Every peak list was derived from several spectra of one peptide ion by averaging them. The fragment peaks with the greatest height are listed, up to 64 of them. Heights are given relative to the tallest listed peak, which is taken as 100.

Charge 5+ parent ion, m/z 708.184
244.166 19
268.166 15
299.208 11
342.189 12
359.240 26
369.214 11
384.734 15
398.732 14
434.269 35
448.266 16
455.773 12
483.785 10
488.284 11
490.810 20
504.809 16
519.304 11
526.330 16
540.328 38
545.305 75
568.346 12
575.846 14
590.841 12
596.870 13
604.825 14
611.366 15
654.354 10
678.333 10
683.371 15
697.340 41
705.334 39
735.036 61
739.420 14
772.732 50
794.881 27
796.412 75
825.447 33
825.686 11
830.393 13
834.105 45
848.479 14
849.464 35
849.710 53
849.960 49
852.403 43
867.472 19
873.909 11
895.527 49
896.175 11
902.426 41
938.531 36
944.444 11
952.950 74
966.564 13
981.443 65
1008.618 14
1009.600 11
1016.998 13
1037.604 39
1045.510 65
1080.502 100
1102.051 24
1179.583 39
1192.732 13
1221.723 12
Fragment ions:
m/z 268.166: internal PGI
m/z 299.208: internal IGK
m/z 359.240: y3
m/z 369.214: internal PGIT
m/z 488.284: y4
m/z 519.304: b11^2+
m/z 545.305: y5
m/z 568.346: internal PGITAK
m/z 575.846: b12^2+
m/z 611.366: b13^2+
m/z 678.333: y20^3+
m/z 697.340: y21^3+
m/z 705.334: y6
m/z 735.036: y22^3+
m/z 772.732: y23^3+
m/z 794.881: y15^2+
m/z 796.412: y24^3+
m/z 825.447: b9
m/z 830.393: y16^2+
m/z 834.105: y25^3+
m/z 852.403: y7
m/z 873.909: y17^2+
m/z 902.426: y18^2+
m/z 938.531: b10
m/z 944.444: y19-NH3^2+
m/z 952.950: y19^2+
m/z 966.564: b21-NH3^2+
m/z 981.443: y8
m/z 1009.600: a11
m/z 1016.998: y20^2+
m/z 1037.604: b11
m/z 1045.510: y21^2+
m/z 1102.051: y22^2+
m/z 1179.583: y10
m/z 1221.723: b13
Match: AAPGITAKDIVLAIIGKTGSAGGTGHVVEFC(+57.02)GEAIR (prob. 99%)
Modified residues: carbamidomethylation on C31 | Formula: C155H258N44O48S | Theoretical neutral mass: 3535.8821 Da | Bonds covered: 20 of 35 | From protein: 3-isopropylmalate dehydratase large subunit (leuC, P0A6A6) | Protein positions: 174-209

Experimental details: The sample is from Escherichia coli. MS2 fragmentation method: HCD.